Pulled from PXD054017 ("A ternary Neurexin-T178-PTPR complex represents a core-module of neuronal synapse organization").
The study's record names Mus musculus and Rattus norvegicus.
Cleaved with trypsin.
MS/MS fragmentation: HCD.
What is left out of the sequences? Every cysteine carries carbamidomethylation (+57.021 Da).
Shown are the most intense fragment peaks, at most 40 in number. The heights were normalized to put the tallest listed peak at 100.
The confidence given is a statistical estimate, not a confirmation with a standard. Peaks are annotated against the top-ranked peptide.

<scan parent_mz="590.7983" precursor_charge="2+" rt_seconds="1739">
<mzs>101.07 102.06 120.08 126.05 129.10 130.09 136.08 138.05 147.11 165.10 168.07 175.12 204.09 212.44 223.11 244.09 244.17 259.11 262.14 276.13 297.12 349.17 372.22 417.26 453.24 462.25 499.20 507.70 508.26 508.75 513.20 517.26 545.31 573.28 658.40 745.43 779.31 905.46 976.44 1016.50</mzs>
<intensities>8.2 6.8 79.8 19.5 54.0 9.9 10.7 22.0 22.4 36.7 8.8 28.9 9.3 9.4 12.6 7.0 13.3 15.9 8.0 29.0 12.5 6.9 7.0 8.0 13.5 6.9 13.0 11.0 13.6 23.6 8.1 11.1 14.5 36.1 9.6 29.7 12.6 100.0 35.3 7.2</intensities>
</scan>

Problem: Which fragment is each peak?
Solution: y1 175.12 | y3 417.26 | y4 545.31 | y5 658.40 | y6 745.43 | y7 905.46 | y7^2 453.24 | y8^2 517.26 | b2 276.13 | y8-NH3 1016.50 | y8-H2O^2 508.26 | y8-NH3^2 508.75 | b2-NH3 259.11 | immonium Q 101.07 | immonium F 120.08

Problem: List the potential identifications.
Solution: FQCSLQNKR
How sure: almost certain

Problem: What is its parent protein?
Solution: Metabotropic glutamate receptor 3 (Grm3, Q9QYS2, Mus musculus), residues 359 to 367 (not unique: other genes encoding it, 1).